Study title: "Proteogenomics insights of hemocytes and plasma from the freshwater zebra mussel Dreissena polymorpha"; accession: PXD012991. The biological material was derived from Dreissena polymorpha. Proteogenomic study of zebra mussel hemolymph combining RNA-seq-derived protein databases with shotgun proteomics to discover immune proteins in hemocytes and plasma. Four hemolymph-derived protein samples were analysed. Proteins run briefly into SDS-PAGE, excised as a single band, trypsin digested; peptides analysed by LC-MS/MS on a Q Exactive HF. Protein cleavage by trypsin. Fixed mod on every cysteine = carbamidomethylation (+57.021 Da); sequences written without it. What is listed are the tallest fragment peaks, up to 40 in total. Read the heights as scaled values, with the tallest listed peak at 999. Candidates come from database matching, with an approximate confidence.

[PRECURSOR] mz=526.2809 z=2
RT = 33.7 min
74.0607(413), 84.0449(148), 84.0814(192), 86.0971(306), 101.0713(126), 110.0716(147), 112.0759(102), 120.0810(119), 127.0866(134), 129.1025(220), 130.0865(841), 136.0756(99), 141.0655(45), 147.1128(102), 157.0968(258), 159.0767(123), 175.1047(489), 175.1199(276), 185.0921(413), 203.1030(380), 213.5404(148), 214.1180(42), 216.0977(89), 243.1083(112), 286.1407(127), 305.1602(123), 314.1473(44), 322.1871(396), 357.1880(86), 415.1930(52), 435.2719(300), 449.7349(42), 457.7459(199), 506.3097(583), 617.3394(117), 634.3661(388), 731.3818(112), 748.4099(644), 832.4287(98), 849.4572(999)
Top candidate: TTTNQAIFR
Conf.: firm, 99%
Mods: none; Chemical formula: C45H74N14O15; Calculated mass: 1050.5458 Da; Explained intensity: 66%; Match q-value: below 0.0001; Source protein: Aspartate--tRNA ligase, cytoplasmic (DPMN_074193, A0A9D3YEV3); Residues: 214-222
Peak labels: a1+ (74.06); Q-NH3 immonium (84.04); L/I immonium (86.10); Q immonium (101.07); F immonium (120.08); y1+ (175.12); b2-H2O+ (185.09); b2+ (203.10); TN internal (216.10); NQ internal (243.11); b3-H2O+ (286.14); y2-NH3+ (305.16); NQA internal (314.15); y2+ (322.19); TNQA internal (415.19); y3+ (435.27); y4+ (506.31); y5-NH3+ (617.34); y5+ (634.37); y6-NH3+ (731.38); y6+ (748.41); y7-NH3+ (832.43); y7+ (849.46)